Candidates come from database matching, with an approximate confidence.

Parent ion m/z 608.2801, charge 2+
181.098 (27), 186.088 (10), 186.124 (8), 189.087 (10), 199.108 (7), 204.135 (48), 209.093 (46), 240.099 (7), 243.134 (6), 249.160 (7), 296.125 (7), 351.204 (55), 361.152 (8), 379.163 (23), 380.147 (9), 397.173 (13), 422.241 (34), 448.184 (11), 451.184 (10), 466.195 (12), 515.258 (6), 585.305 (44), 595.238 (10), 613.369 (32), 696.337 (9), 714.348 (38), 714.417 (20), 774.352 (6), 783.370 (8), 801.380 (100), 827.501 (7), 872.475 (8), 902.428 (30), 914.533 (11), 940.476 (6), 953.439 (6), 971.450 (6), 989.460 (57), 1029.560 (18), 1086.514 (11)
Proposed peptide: EPSTSEYAFGK (0.99)
Modified residues: none
Chemical formula: C54H78N12O20
Monoisotopic mass: 1214.5455 Da
Bonds covered: 9 of 10
From protein: Nucleoporin NUP159 (NUP159, P40477)
Residues: 516-526
Taxon: Saccharomyces cerevisiae
Precursor neutral mass: 1214.546 Da
Residues the ladder does not order: G10-K11
Fragment matches: y2 (204.135), y3 (351.204), y4 (422.241), y5 (585.305), y6 (714.348), y7 (801.380), y8 (902.428), y9 (989.460), y10 (1086.514), y2-H2O (186.124), y6-H2O (696.337), y7-H2O (783.370), y9-H2O (971.450), b2-H2O (209.093), b3-H2O (296.125), b4-H2O (397.173), a2 (199.108), ST internal (189.087), SEY internal (380.147), SEYA internal (451.184)

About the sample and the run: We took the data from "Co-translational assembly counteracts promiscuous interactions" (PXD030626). Sample: Saccharomyces cerevisiae. The sample: material: affinity pull-down eluate. Proteins were subjected to digestion with trypsin. The instrument was Orbitrap Fusion Lumos. Processing: isotope clusters collapsed and converted to charge 1; other peaks left as measured.